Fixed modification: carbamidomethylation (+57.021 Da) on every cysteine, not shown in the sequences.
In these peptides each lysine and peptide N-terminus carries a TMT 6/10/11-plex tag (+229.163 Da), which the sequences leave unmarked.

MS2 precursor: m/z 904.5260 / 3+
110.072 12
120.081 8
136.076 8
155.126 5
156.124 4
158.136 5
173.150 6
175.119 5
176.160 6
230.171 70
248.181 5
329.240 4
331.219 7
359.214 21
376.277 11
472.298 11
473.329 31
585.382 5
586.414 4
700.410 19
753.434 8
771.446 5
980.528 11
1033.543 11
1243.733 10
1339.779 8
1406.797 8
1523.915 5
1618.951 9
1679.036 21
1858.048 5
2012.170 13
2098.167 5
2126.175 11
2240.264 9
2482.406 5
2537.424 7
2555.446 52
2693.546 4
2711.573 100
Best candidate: EILDAFDKMCSKLPK [secure, 99%]
Modifications: only the fixed ones | Molecular formula: C111[13C]16H211N23[15N]4O32S2 | Precursor neutral mass: 2710.556 Da | Order taken from the database: F6-D7, K8-K12
Peak identities:
110.072 12 n/a
120.081 8 F immonium
136.076 8 n/a
155.126 5 n/a
156.124 4 n/a
158.136 5 n/a
173.150 6 n/a
175.119 5 n/a
176.160 6 n/a
230.171 70 whole tag
248.181 5 n/a
329.240 4 n/a
331.219 7 a(1)
359.214 21 b(1)
376.277 11 y(1)
472.298 11 b(2)
473.329 31 y(2)
585.382 5 b(3)
586.414 4 y(3)
700.410 19 b(4)
753.434 8 b(5)-H2O
771.446 5 b(5)
980.528 11 n/a
1033.543 11 b(7)
1243.733 10 n/a
1339.779 8 n/a
1406.797 8 n/a
1523.915 5 n/a
1618.951 9 n/a
1679.036 21 y(8)
1858.048 5 n/a
2012.170 13 y(11)
2098.167 5 a(12)
2126.175 11 b(12)
2240.264 9 y(13)
2482.406 5 n/a
2537.424 7 n/a
2555.446 52 n/a
2693.546 4 n/a
2711.573 100 parent

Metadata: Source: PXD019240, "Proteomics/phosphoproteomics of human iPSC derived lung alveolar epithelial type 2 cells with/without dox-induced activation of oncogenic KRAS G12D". The sample derives from Homo sapiens. Sample details: strain: iPSC line with NKX2-1 GFP and SFTPC tdTomato reporters; material: iPSC-derived alveolar epithelial type 2 cells; genotype: doxycycline-inducible KRAS G12D in AAVS1; extract: whole proteome; tmt mix: doxycycline vs vehicle. Protein cleavage by trypsin. The spectra were recorded on Q Exactive HF-X. Peaks come from MaxQuant's processed lists, in which most multiply charged fragments are given as 1+.